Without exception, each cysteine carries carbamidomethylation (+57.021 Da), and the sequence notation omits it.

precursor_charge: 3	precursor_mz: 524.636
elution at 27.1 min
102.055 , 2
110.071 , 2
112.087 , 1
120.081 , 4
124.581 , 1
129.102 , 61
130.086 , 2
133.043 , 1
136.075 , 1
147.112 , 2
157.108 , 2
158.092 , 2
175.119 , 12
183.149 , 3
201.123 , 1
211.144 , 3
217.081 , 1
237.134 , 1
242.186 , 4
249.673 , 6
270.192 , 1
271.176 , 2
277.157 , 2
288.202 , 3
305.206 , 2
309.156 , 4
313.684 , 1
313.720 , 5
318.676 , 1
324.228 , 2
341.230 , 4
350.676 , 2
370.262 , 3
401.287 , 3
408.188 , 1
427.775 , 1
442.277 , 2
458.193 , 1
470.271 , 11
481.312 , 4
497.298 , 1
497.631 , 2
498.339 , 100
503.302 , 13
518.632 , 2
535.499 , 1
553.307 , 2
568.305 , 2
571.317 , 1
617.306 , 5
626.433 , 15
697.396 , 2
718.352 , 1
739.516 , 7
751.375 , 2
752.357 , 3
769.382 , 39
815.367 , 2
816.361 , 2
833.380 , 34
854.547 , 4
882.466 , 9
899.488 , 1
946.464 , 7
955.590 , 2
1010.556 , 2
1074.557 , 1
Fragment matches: 498.339 -> y4; 769.382 -> b7-CH4SO; 833.380 -> b7; 626.433 -> y5; 503.302 -> precursor-CH4SO+++; 175.119 -> y1; 470.271 -> b4; 882.466 -> b8-CH4SO; 946.464 -> b8; 739.516 -> y6; 249.673 -> y4++; 313.720 -> y5++; 617.306 -> b5; 242.186 -> int(IK); 481.312 -> y4-NH3; 854.547 -> y7; 341.230 -> b3; 309.156 -> b5++; 370.262 -> y6++; 183.149 -> int(PI-CO); 401.287 -> y3; 211.144 -> int(PI); 288.202 -> y2; 955.590 -> y8; 553.307 -> b5-CH4SO; 271.176 -> y2-NH3; 816.361 -> b7-NH3; 518.632 -> precursor-H2O+++; 350.676 -> b6-H2O++; 102.055 -> imm(E); 305.206 -> y5-NH3++; 324.228 -> int(PIL); 442.277 -> a4; 1010.556 -> b9-CH4SO; 157.108 -> y1-H2O; 158.092 -> y1-NH3; 815.367 -> b7-H2O; 1074.557 -> b9; 408.188 -> b7-H2O++; 270.192 -> b2; 112.087 -> imm(R-NH3); 718.352 -> b6; 217.081 -> int(TD); 427.775 -> y7++
Best hit: RIAEM[+15.9949]TDIKPILR
Confidence in the match: 99%
Calculated mass: 1570.8865 Da | Bond coverage: 11 of 12 | Protein: Presequence protease, mitochondrial (PITRM1, Q5JRX3) | Position in protein: 751-763 | Species: Homo sapiens | Precursor neutral mass: 1570.886 Da | Order taken from the database: R1-I2

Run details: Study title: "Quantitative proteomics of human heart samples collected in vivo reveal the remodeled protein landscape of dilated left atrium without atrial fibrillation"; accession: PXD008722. Species of origin: Homo sapiens. The sample: material: right atrium biopsy; clinical group: mitral valve regurgitation; fraction: 4. The protease used was trypsin. The instrument in this experiment was Q Exactive; ions were fragmented by HCD.